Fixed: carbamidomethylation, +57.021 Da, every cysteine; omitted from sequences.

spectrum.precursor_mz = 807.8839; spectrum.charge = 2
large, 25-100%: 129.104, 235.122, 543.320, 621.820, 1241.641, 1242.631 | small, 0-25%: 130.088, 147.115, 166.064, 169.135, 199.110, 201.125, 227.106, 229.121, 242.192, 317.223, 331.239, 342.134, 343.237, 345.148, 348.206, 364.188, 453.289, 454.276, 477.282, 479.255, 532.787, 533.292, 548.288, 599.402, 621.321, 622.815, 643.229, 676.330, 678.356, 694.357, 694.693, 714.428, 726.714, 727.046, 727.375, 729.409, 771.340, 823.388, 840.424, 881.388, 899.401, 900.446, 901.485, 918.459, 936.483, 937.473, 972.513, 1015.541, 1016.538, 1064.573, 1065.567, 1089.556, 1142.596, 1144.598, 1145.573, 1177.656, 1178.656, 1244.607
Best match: IDEDGNNQWPEGLK [tentative, 55%]
Precursor neutral mass: 1613.753 Da
Peak annotations: 147.115 (y1) | 317.223 (y3) | 543.320 (y5) | 229.121 (b2) | 129.104 (y1-H2O) | 130.088 (y1-NH3) | 840.424 (y7-NH3) | 201.125 (a2)

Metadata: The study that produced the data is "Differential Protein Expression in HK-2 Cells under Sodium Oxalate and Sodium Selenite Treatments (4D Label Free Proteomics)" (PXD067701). Species: Homo sapiens. Experimental condition: strain: HK-2; material: cells. The enzyme used for digestion was trypsin. The instrument in this experiment was Q Exactive; ions were fragmented by HCD.